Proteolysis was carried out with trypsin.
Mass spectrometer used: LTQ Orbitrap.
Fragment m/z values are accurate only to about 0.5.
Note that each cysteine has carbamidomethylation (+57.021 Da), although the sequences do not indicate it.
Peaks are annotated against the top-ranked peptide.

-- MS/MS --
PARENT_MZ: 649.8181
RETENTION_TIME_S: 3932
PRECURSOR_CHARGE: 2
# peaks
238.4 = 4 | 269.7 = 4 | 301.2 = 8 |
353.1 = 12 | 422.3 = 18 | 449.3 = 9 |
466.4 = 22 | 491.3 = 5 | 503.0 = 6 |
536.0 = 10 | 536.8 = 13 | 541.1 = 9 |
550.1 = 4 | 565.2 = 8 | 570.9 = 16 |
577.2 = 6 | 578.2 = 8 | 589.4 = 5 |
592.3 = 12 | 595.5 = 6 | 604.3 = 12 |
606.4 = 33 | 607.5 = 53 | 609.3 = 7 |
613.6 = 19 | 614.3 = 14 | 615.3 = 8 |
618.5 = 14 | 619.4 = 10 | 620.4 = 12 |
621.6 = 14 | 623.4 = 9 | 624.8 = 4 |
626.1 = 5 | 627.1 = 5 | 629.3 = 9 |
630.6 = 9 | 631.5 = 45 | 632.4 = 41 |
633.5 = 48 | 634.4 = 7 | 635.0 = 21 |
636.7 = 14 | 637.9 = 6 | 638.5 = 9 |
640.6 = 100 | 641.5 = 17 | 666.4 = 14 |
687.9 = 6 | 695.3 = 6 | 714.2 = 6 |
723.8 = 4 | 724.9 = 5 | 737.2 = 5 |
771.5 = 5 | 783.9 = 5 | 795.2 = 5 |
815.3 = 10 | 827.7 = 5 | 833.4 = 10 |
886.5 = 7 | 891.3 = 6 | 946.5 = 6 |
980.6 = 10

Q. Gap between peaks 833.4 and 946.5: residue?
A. The separation is 113.1, consistent with leucine or isoleucine (L/I) at residue mass 113.1.

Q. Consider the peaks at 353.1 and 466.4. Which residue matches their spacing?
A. That is a gap of 113.3, so it matches leucine or isoleucine (L/I) (residue mass 113.1).

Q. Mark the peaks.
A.
* 353.1 = y3 +DGR[Label:13C(6)]
* 466.4 = y4 +I
* 666.4 = y6 +TV
* 980.6 = y8 +WQ
* 570.9 = y9(2+) +C
* 621.6 = y10(2+) +T
* 833.4 = b7
* 946.5 = b8 +I
* 449.3 = y4-17
* 815.3 = b7-18
* 640.6 = prec-18(2+)

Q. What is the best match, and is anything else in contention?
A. GTCWQTVIDGR[Label:13C(6)], near certain

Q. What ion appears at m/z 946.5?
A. m/z 946.5 is b8: the first 8 residues (GTCWQTVI), charge 1+.